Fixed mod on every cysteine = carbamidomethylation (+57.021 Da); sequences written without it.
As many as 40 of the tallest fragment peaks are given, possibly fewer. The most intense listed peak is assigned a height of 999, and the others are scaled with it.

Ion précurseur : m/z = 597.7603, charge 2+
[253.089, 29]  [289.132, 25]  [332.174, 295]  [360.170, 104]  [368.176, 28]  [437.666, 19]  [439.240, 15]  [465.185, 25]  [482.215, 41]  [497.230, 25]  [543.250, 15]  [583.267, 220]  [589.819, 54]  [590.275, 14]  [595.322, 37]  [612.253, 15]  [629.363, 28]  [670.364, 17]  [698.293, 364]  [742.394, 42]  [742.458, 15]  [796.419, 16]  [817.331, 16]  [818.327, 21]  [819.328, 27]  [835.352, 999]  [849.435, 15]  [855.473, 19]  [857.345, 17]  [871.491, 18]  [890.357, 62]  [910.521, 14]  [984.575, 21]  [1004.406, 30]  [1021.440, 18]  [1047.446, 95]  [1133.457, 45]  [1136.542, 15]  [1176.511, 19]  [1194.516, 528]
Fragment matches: 482.215 y3 +CFR | 583.267 y4 +T | 698.293 y5 +D | 835.352 y6 +H | 1021.440 y7 +W | 360.170 b2 +[Delta:H(2)C(2)]-FW | 497.230 b3 +H | 612.253 b4 +D | 465.185 y3-NH3 | 817.331 y6-H2O | 818.327 y6-NH3 | 1004.406 y7-NH3 | 332.174 a2 | 1194.516 parent
Best hit: [Delta:H(2)C(2)]-FWHDTCFR (75%)

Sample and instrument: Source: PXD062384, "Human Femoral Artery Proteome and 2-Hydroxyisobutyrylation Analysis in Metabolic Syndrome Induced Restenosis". This one is from Homo sapiens. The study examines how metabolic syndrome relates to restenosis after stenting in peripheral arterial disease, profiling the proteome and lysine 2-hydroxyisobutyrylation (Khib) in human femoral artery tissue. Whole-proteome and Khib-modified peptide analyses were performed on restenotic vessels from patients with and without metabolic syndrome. The proteins were cleaved with trypsin. Recorded on timsTOF Pro. Multiply charged fragments may be listed at their singly charged m/z, since the data were charge-deconvoluted.